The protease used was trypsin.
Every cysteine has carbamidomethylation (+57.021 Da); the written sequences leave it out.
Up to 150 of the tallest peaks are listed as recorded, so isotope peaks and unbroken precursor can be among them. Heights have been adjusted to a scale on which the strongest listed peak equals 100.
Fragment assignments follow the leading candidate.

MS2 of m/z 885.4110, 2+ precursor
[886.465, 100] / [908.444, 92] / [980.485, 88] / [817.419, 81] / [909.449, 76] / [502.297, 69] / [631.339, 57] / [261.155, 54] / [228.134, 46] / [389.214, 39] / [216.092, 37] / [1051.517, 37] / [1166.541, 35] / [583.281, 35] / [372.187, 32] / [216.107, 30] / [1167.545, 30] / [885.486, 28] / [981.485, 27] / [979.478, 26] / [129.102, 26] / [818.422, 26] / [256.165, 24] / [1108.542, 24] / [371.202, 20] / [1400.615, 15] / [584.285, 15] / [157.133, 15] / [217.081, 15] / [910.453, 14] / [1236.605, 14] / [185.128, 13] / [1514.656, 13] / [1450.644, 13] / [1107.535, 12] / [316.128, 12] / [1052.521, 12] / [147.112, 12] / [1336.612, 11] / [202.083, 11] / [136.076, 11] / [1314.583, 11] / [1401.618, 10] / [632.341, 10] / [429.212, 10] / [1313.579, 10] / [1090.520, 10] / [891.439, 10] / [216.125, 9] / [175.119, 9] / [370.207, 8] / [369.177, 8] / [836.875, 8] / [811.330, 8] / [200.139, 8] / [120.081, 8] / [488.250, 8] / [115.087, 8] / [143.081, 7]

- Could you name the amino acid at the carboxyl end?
  The residue is lysine (K).

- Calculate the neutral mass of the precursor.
  Neutral mass: 1768.807 Da; formula: (m/z − 1.00728) × 2.

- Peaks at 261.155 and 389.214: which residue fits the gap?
  They sit 128.059 apart, and that matches glutamine (Q) (residue mass 128.059).

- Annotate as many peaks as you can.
  a2 = 115.087, y1-H2O = 129.102, imm Y = 136.076, b2 = 143.081, y1 = 147.112, internal AI-CO = 157.133, internal AI = 185.128, internal IN-CO = 200.139, internal NS = 202.083, internal IN = 228.134, b3 = 256.165, y2 = 261.155, internal WE = 316.128, b4 = 370.207, y3-H2O = 371.202, y3-NH3 = 372.187, y3 = 389.214, internal WEL = 429.212, y4 = 502.297, y5 = 631.339, y5 isotope = 632.341, y6 = 817.419, y6 isotope = 818.422, y7 = 980.485, y7 isotope = 981.485, y8 = 1051.517, y8 isotope = 1052.521, y9 = 1166.541, y9 isotope = 1167.545, y10 = 1313.579, y10 isotope = 1314.583, y11-CH4SO = 1336.612, y11 = 1400.615, y11 isotope = 1401.618, y12 = 1514.656

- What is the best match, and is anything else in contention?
  1) AAINSM[Oxidation]DAYWELQNK [0.99]

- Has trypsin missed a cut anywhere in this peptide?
  It has none.

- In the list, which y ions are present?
  y1, y2, y3, y4, y5, y6, y7, y8, y9, y10, y11 and y12.

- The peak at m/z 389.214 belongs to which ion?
  m/z 389.214, ion y3, the last 3 residues (QNK), charge 1+.